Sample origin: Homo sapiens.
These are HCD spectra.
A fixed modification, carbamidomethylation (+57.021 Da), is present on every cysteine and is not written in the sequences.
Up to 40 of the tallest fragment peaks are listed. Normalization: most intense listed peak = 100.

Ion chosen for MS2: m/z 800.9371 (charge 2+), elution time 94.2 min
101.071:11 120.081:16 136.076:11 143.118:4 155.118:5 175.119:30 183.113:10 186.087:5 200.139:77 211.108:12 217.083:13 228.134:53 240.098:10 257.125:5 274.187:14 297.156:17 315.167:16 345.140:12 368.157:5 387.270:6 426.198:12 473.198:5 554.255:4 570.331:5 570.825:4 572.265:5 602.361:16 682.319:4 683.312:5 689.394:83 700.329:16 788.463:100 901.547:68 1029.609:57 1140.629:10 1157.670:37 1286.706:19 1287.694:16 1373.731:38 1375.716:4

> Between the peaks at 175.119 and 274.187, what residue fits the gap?
The residue mass of valine (V) is 99.068, which matches the gap of 99.068.

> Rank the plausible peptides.
1. NLSEQQIVSNTLVR, 0.99

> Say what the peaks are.
101.071 → imm. Q
175.119 → y1
200.139 → a2
211.108 → b2-NH3
217.083 → SE internal
228.134 → b2
257.125 → QQ internal
274.187 → y2
297.156 → b3-H2O
315.167 → b3
345.140 → SEQ internal
387.270 → y3
426.198 → b4-H2O
473.198 → SEQQ internal
554.255 → b5-H2O
570.331 → y10-H2O++
570.825 → y10-NH3++
572.265 → b5
602.361 → y5
682.319 → b6-H2O
689.394 → y6
700.329 → b6
788.463 → y7
901.547 → y8
1029.609 → y9
1140.629 → y10-NH3
1157.670 → y10
1286.706 → y11
1373.731 → y12

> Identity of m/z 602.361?
m/z 602.361 = y5; the last 5 residues (NTLVR), charge 1+.

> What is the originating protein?
Eukaryotic translation initiation factor 4 gamma 1 (EIF4G1, Q04637), residues 1467 to 1480.

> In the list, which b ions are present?
b2, b3, b5 and b6.